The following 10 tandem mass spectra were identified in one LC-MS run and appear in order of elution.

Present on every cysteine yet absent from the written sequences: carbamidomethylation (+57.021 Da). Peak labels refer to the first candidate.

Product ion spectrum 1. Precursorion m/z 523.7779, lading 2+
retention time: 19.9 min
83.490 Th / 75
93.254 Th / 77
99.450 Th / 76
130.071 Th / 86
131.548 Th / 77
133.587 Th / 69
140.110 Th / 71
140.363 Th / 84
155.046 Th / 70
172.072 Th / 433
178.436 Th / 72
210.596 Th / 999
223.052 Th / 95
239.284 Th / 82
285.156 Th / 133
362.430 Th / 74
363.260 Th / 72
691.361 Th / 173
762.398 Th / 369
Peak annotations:
* 691.361 = y7+
* 762.398 = y8+
* 172.072 = b2+
* 285.156 = b3+
* 155.046 = b2-NH3+
Peptide matches:
  GNLATEGSVAK (0.90)
Theoretical neutral mass: 1045.5404 Da | Measured neutral mass: 1045.541 Da

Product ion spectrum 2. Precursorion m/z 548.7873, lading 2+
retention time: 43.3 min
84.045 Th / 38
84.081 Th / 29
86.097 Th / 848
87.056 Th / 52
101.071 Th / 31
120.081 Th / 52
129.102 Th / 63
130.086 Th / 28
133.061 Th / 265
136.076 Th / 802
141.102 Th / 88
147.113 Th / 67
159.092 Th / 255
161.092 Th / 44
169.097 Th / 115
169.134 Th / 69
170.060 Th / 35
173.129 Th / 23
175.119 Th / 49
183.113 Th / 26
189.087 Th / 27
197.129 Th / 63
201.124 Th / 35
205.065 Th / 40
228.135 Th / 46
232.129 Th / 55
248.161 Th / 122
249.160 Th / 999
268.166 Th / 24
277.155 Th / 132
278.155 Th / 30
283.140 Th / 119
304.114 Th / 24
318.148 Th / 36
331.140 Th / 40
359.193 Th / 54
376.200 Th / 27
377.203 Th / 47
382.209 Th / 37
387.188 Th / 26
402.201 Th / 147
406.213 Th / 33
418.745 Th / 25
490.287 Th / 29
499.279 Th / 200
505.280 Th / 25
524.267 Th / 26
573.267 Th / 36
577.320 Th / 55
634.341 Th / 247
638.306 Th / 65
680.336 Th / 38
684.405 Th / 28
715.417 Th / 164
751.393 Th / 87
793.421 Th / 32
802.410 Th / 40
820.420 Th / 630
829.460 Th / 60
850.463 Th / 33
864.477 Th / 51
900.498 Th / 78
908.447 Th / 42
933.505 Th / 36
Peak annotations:
* 147.113 = y1+
* 248.161 = y2+
* 377.203 = y3+
* 490.287 = y4+
* 577.320 = y5+
* 634.341 = y6+
* 820.420 = y7+
* 933.505 = y8+
* 277.155 = b2+
* 129.102 = y1-H2O+
* 130.086 = y1-NH3+
* 359.193 = y3-H2O+
* 802.410 = y7-H2O+
* 402.201 = y7-NH3++
* 249.160 = a2+
* 173.129 = internal SL-CO
* 183.113 = internal SL-H2O
* 201.124 = internal SL
* 331.140 = internal WGS
* 387.188 = internal GSLE
* 84.045 = imm E-H2O
* 84.081 = imm K-NH3
* 86.097 = imm L/I
* 136.076 = imm Y
* 159.092 = imm W
Peptide matches:
  YIWGSLETK (0.99)
Theoretical neutral mass: 1095.5601 Da | Measured neutral mass: 1095.560 Da

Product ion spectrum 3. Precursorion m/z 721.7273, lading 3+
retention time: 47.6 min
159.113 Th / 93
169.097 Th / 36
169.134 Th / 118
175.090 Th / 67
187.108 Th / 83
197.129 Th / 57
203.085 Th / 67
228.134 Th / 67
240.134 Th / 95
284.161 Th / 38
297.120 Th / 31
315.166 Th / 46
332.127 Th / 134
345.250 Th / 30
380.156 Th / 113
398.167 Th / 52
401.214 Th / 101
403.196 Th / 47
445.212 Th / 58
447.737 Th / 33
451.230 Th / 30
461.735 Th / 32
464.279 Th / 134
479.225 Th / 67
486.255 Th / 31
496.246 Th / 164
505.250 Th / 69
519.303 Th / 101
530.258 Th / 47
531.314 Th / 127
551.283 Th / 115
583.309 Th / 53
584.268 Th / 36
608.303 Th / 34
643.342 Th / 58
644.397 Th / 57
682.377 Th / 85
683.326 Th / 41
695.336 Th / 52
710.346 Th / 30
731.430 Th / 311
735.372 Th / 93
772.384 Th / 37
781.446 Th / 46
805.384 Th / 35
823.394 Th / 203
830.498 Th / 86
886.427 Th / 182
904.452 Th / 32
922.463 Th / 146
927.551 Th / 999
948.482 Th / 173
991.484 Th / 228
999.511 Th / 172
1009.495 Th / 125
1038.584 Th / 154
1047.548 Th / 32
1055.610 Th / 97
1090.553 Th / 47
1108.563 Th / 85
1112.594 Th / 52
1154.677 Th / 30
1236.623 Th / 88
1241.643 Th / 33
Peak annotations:
* 345.250 = y3+
* 531.314 = y5+
* 644.397 = y6+
* 731.430 = y7+
* 830.498 = y8+
* 927.551 = y9+
* 464.279 = y9++
* 1055.610 = y10+
* 1154.677 = y11+
* 240.134 = b2+
* 169.097 = b3++
* 551.283 = b5+
* 608.303 = b6+
* 695.336 = b7+
* 823.394 = b8+
* 922.463 = b9+
* 461.735 = b9++
* 1009.495 = b10+
* 505.250 = b10++
* 1108.563 = b11+
* 1236.623 = b12+
* 1038.584 = y10-NH3+
* 519.303 = y10-H2O++
* 805.384 = b8-H2O+
* 403.196 = b8-H2O++
* 904.452 = b9-H2O+
* 991.484 = b10-H2O+
* 496.246 = b10-H2O++
* 1090.553 = b11-H2O+
* 159.113 = internal VS-CO
* 169.134 = internal PV-CO
* 187.108 = internal VS
* 197.129 = internal PV
* 228.134 = internal QV
* 284.161 = internal PVS
* 315.166 = internal SQV
* 583.309 = internal PVSLGE
* 584.268 = internal PDVGSQ
Peptide matches:
  [Gln->pyro-Glu]-QKPDVGSQVSVQPVSLGEVVK (0.99)
Theoretical neutral mass: 2162.1583 Da | Measured neutral mass: 2162.160 Da
Probably co-isolated: AMEIINELEPER, charge 2, m/z 722.36; its peaks: b2+ 203.085, b3+ 332.127, y3+ 401.214, b4+ 445.212, y4+ 530.258, y5+ 643.342, y6+ 772.384, y7+ 886.427, y8+ 999.511, y9+ 1112.594, y10+ 1241.643

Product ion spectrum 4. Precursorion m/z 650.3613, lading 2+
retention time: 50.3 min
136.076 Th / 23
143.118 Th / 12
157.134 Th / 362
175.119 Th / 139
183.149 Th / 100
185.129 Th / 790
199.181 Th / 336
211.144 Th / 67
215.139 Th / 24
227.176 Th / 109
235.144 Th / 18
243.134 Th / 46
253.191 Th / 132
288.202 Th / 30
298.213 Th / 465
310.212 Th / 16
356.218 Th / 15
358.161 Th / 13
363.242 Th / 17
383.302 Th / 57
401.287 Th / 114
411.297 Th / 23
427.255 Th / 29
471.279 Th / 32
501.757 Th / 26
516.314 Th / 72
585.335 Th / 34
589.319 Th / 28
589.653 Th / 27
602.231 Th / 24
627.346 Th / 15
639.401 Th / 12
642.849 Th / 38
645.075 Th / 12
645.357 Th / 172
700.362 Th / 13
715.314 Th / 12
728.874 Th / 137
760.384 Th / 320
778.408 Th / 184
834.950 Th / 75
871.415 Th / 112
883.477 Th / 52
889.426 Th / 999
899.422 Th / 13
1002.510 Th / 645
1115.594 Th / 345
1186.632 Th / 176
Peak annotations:
* 175.119 = y1+
* 288.202 = y2+
* 401.287 = y3+
* 516.314 = y4+
* 645.357 = y5+
* 760.384 = y6+
* 889.426 = y7+
* 1002.510 = y8+
* 501.757 = y8++
* 1115.594 = y9+
* 1186.632 = y10+
* 185.129 = b2+
* 298.213 = b3+
* 411.297 = b4+
* 627.346 = y5-H2O+
* 871.415 = y7-H2O+
* 157.134 = a2+
* 383.302 = a4+
* 199.181 = internal LI-CO
* 215.139 = internal IE-CO
* 227.176 = internal LI
* 243.134 = internal IE
* 356.218 = internal LIE
* 358.161 = internal IED
* 427.255 = internal ALIE
Peptide matches:
  IALIEDEDLIR (0.99)
Theoretical neutral mass: 1298.7082 Da | Measured neutral mass: 1298.708 Da

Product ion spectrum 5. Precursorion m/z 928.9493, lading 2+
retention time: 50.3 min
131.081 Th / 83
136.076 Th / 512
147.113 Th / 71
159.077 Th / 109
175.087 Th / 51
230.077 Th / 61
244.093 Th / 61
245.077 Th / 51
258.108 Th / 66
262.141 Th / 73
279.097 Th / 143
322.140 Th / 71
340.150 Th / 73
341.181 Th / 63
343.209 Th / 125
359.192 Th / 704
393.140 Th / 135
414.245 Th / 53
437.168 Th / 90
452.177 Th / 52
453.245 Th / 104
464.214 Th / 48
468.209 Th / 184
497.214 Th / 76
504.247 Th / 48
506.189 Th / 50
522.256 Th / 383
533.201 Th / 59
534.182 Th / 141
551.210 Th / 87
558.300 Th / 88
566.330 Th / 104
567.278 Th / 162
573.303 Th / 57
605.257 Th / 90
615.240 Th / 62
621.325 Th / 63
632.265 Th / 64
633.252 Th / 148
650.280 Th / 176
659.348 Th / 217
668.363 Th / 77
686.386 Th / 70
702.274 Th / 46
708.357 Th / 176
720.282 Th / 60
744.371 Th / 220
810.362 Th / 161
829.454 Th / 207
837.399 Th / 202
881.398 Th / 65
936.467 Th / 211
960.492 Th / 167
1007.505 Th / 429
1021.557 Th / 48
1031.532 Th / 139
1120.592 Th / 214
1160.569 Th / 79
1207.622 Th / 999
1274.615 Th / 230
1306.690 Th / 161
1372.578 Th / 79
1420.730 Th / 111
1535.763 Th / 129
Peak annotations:
* 147.113 = y1+
* 262.141 = y2+
* 359.192 = y3+
* 522.256 = y4+
* 621.325 = y5+
* 708.357 = y6+
* 837.399 = y7+
* 936.467 = y8+
* 1007.505 = y9+
* 1120.592 = y10+
* 1207.622 = y11+
* 1306.690 = y12+
* 1420.730 = y13+
* 1535.763 = y14+
* 159.077 = b2+
* 322.140 = b3+
* 437.168 = b4+
* 551.210 = b5+
* 650.280 = b6+
* 341.181 = y3-H2O+
* 504.247 = y4-H2O+
* 533.201 = b5-H2O+
* 534.182 = b5-NH3+
* 632.265 = b6-H2O+
* 633.252 = b6-NH3+
* 720.282 = b7-NH3+
* 131.081 = a2+
* 230.077 = internal DN
* 279.097 = internal YD
* 393.140 = internal YDN
* 136.076 = imm Y
Peptide matches:
  SAYDNVSLAVESVYPDK (0.99)
Theoretical neutral mass: 1855.8840 Da | Measured neutral mass: 1855.884 Da

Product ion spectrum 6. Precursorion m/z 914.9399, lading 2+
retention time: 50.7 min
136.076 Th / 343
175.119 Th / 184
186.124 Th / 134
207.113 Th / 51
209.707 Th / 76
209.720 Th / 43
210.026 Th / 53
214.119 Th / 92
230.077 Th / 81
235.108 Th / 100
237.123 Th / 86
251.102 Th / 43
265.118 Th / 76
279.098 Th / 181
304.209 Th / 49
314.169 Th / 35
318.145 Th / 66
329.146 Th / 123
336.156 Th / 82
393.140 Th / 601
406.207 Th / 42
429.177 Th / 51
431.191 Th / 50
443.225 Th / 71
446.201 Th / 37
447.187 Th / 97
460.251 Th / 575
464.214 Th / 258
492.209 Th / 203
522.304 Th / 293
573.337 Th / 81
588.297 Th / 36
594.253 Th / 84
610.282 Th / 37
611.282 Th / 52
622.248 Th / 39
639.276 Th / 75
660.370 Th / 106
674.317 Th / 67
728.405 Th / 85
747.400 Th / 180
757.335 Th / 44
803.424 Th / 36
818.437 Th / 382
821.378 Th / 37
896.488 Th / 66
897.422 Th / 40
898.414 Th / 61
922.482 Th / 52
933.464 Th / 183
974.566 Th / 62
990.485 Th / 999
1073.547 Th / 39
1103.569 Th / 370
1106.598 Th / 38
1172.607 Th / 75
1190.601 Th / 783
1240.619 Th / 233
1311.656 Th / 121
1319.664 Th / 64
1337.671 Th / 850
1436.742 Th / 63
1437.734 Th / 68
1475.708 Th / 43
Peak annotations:
* 175.119 = y1+
* 460.251 = y4+
* 573.337 = y5+
* 660.370 = y6+
* 747.400 = y7+
* 818.437 = y8+
* 933.464 = y9+
* 990.485 = y10+
* 1103.569 = y11+
* 1190.601 = y12+
* 1337.671 = y13+
* 1436.742 = y14+
* 279.098 = b2+
* 393.140 = b3+
* 492.209 = b4+
* 639.276 = b5+
* 443.225 = y4-NH3+
* 1319.664 = y13-H2O+
* 622.248 = b5-NH3+
* 821.378 = b7-H2O+
* 251.102 = a2+
* 464.214 = a4+
* 611.282 = a5+
* 186.124 = internal NV-CO
* 207.113 = internal FS-CO
* 214.119 = internal NV
* 230.077 = internal DN
* 235.108 = internal FS
* 329.146 = internal DNV
* 136.076 = imm Y
* 1437.734 = y14+ iso1
Peptide matches:
  YDNVFSLGDASSLPTSR (0.99)
Theoretical neutral mass: 1827.8639 Da | Measured neutral mass: 1827.865 Da

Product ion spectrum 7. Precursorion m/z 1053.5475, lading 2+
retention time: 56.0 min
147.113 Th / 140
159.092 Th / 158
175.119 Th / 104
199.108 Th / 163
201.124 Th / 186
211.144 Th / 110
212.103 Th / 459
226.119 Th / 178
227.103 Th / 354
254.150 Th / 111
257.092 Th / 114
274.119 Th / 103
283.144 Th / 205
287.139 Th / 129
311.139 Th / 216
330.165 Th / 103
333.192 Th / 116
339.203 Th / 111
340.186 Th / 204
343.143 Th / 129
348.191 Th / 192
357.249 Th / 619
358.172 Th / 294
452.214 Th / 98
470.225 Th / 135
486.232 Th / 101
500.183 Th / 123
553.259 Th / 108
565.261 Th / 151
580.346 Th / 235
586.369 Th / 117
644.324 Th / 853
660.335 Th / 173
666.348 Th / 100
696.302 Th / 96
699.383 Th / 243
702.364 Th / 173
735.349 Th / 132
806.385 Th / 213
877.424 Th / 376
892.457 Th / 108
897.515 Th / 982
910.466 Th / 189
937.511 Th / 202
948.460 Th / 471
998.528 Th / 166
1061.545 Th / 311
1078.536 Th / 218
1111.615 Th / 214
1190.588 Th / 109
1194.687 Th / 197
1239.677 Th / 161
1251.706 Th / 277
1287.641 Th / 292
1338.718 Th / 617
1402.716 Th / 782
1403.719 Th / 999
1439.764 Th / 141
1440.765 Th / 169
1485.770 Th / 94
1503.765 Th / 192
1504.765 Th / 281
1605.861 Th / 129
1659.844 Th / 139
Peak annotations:
* 175.119 = y1+
* 586.369 = y5+
* 897.515 = y8+
* 1194.687 = y11+
* 1251.706 = y12+
* 1485.770 = y14+
* 1659.844 = y16+
* 201.124 = b2+
* 348.191 = b3+
Peptide matches:
  TVFVSSSM[Oxidation]GPSIPVDINALR (0.90)
Theoretical neutral mass: 2105.0827 Da | Measured neutral mass: 2105.080 Da

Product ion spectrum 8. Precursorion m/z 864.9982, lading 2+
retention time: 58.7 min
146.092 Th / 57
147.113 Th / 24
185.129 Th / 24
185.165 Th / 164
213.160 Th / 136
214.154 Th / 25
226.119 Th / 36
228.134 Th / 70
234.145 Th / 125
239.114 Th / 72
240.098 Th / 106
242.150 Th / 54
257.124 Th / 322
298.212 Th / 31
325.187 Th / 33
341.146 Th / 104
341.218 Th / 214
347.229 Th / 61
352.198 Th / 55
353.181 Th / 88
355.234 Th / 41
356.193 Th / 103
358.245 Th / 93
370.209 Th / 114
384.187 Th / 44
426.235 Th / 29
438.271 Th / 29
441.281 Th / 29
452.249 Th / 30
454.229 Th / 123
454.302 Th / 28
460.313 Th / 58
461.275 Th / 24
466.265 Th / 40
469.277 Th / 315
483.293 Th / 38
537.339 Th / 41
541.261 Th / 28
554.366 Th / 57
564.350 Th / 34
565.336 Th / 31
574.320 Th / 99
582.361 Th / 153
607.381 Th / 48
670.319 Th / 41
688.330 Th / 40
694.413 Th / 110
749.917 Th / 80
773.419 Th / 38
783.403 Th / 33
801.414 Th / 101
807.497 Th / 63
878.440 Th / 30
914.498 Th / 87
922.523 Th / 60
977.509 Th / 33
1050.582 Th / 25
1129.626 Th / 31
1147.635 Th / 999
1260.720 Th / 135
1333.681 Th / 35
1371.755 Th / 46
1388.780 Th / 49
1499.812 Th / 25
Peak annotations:
* 147.113 = y1+
* 234.145 = y2+
* 347.229 = y3+
* 460.313 = y4+
* 607.381 = y5+
* 694.413 = y6+
* 807.497 = y7+
* 922.523 = y8+
* 1050.582 = y9+
* 1147.635 = y10+
* 574.320 = y10++
* 1260.720 = y11+
* 1388.780 = y12+
* 213.160 = b2+
* 341.218 = b3+
* 469.277 = b4+
* 582.361 = b5+
* 1129.626 = y10-H2O+
* 1371.755 = y12-NH3+
* 1499.812 = y13-NH3+
* 749.917 = y13-H2O++
* 452.249 = b4-NH3+
* 564.350 = b5-H2O+
* 565.336 = b5-NH3+
* 185.165 = a2+
* 441.281 = a4+
* 554.366 = a5+
* 214.154 = internal QL-CO
* 226.119 = internal PQ
* 228.134 = internal VQ
* 242.150 = internal QL
* 257.124 = internal QQ
* 341.146 = internal PQD
* 356.193 = internal VQQ
* 370.209 = internal QQL
* 454.229 = internal LPQD
* 461.275 = internal ISFL
* 541.261 = internal PQDIS
* 688.330 = internal PQDISF
Peptide matches:
  IVQQLPQDISFLISK (0.99)
Theoretical neutral mass: 1727.9822 Da | Measured neutral mass: 1727.982 Da

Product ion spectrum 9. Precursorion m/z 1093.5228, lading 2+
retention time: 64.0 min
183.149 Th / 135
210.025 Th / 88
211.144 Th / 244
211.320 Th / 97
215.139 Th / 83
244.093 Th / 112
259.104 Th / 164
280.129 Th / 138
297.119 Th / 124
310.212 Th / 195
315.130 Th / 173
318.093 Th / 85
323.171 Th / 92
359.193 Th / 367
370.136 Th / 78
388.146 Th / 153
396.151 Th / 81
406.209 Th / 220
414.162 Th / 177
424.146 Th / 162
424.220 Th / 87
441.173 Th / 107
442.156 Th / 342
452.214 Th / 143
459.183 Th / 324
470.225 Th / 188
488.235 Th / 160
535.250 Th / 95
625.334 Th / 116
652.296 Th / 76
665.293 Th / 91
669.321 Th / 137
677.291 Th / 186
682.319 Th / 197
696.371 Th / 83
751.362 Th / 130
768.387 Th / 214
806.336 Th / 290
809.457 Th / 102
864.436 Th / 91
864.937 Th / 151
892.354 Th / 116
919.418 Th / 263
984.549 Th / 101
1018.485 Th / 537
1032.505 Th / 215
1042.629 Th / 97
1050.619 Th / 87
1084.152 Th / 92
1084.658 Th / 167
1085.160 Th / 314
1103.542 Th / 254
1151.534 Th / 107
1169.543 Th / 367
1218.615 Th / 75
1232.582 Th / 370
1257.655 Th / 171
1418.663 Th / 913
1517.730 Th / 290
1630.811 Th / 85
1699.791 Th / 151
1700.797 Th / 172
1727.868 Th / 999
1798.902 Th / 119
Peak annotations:
* 359.193 = y3+
* 677.291 = y6+
* 806.336 = y7+
* 919.418 = y8+
* 1032.505 = y9+
* 1103.542 = y10+
* 1232.582 = y11+
* 1418.663 = y12+
* 1517.730 = y13+
* 1630.811 = y14+
* 1727.868 = y15+
* 864.436 = y15++
* 1798.902 = y16+
* 259.104 = b3+
* 388.146 = b4+
* 459.183 = b5+
* 669.321 = b7+
* 768.387 = b8+
* 370.136 = b4-H2O+
* 441.173 = b5-H2O+
* 442.156 = b5-NH3+
* 652.296 = b7-NH3+
* 751.362 = b8-NH3+
* 183.149 = internal PL-CO
* 211.144 = internal PL
* 244.093 = internal NE
* 297.119 = internal NEA-H2O
* 310.212 = internal PLV
* 315.130 = internal NEA
* 625.334 = internal PLVWE
* 696.371 = internal PLVWEA
* 864.937 = y15++ iso1
Peptide matches:
  SGNEAPLVWEALLECSAPDK (0.99)
Theoretical neutral mass: 2185.0361 Da | Measured neutral mass: 2185.031 Da

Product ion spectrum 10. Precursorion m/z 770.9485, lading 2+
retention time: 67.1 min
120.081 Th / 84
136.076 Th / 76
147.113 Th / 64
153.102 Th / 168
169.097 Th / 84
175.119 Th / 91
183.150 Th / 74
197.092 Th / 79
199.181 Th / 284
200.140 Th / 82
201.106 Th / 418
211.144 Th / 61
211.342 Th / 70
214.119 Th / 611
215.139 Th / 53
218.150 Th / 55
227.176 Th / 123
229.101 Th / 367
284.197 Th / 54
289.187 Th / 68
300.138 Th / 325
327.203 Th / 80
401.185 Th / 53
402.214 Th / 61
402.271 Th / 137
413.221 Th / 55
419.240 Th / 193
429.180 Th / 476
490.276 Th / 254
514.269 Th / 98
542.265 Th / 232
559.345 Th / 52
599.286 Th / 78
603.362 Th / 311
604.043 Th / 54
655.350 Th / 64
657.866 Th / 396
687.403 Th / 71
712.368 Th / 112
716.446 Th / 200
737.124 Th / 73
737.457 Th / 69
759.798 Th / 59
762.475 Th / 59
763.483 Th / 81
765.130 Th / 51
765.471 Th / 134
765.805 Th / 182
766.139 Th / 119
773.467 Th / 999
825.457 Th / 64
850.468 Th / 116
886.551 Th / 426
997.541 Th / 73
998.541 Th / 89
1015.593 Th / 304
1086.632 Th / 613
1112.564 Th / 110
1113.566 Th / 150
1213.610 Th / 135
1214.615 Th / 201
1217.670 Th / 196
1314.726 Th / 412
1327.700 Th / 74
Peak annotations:
* 175.119 = y1+
* 419.240 = y3+
* 490.276 = y4+
* 603.362 = y5+
* 716.446 = y6+
* 773.467 = y7+
* 886.551 = y8+
* 1015.593 = y9+
* 1086.632 = y10+
* 1217.670 = y11+
* 1314.726 = y12+
* 657.866 = y12++
* 227.176 = b2+
* 655.350 = b6+
* 825.457 = b8+
* 402.214 = y3-NH3+
* 199.181 = a2+
* 169.097 = internal AP
* 183.150 = internal LP-CO
* 201.106 = internal PM-CO
* 211.144 = internal LP
* 229.101 = internal PM
* 284.197 = internal IGI
* 300.138 = internal PMA
* 413.221 = internal LPMA
* 429.180 = internal PMAE
* 542.265 = internal PMAEI
* 599.286 = internal PMAEIG
* 120.081 = imm F
Peptide matches:
  LLPMAEIGIIAPFR (0.99)
Theoretical neutral mass: 1539.8847 Da | Measured neutral mass: 1539.882 Da

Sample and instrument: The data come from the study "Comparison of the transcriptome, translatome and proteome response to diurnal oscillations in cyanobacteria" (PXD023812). The sample material stems from Synechocystis sp. PCC 6803 substr. GT-I. The study asks why oscillating transcription under day-night cycles does not translate into oscillating protein levels in cyanobacteria. Synechocystis sp. PCC 6803 was grown in a turbidostat photobioreactor under an artificial sinusoidal day-night light regime and sampled at five diurnal time points in duplicate. The runs are the shotgun proteomics layer of a transcriptome, translatome and proteome comparison. Conditions of this sample: strain: PCC 6803 substrain GT-I; material: cells; medium: BG-11; setting: turbidostat photobioreactor, artificial day-night light regime, 7% CO2. The peptides come from proteins digested with trypsin. MS2 spectra: HCD, acquired on Q Exactive HF.